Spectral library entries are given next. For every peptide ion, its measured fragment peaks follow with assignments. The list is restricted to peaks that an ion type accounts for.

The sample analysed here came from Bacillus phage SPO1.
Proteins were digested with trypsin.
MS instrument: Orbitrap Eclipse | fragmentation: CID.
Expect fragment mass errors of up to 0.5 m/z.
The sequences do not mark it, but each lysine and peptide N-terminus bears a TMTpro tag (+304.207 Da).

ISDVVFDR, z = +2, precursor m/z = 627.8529
- 390.1 / 9 (a(1))
- 418.1 / 33 (b(1))
- 420.0 / 22 (y(3)-NH3)
- 618.7 / 17 (parent-H2O^2)
- 620.1 / 79 (b(3))
- 635.1 / 62 (y(5))
- 636.2 / 10 (y(5) iso1)
- 719.1 / 23 (b(4))
- 818.2 / 38 (b(5))
- 837.1 / 27 (y(7))
- 838.0 / 11 (y(7) iso1)
- 965.2 / 13 (b(6))
- 1080.3 / 100 (b(7))
- 1081.5 / 14 (b(7) iso1)
Match confidence: almost certain